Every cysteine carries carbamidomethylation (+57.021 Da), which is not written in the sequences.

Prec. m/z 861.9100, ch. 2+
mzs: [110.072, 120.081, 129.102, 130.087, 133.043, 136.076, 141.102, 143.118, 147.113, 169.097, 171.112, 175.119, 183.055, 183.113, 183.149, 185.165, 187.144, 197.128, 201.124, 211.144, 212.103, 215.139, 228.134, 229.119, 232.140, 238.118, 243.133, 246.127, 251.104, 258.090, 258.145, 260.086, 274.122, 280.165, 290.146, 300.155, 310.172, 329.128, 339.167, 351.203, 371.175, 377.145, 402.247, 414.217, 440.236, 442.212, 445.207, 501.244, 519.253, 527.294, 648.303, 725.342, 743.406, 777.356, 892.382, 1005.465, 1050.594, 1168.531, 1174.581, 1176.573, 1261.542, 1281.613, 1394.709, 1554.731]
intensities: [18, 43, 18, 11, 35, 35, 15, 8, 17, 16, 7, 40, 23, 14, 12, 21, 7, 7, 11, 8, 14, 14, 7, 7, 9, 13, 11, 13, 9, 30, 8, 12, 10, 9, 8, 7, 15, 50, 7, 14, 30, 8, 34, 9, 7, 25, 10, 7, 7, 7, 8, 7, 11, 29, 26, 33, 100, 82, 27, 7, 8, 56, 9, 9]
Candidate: APCIIYIDEMDAVGR
Confidence: high
Elemental formula: C74H119N19O24S2
Theoretical neutral mass: 1721.8117 Da
Precursor mass error: -3.6 ppm
Intensity explained: 53%
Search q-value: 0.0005
Stretches of unproven order: A1-P2, E9-D11, A12-V13
Identified fragments:
- imm. C(cam), 133.043
- imm. Y, 136.076
- a2, 141.102
- int(AV-CO), 143.118
- b2, 169.097
- int(AV), 171.112
- y1, 175.119
- int(ID-CO), 201.124
- int(AVG), 228.134
- int(ID), 229.119
- y2, 232.140
- int(CI-CO), 246.127
- int(PC), 258.090
- int(CI), 274.122
- b3, 329.128
- int(PCI), 371.175
- y4, 402.247
- a4, 414.217
- b4, 442.212
- y7, 777.356
- y8, 892.382
- y9, 1005.465
- y10, 1168.531
- y11, 1281.613
- y12, 1394.709
- y13, 1554.731

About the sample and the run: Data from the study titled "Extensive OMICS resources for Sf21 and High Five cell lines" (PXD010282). The study's record names Spodoptera frugiperda and Trichoplusia ni. Conditions of this sample: strain: Sf21; material: cells; extract: tryptic peptides, high pH reversed-phase prefractionated; method: MaxQuant Andromeda peak list, HCD FTMS. The peptides come from proteins digested with trypsin. These are deconvoluted peaks, so an ion of higher charge, the precursor included, can appear at its 1+ m/z.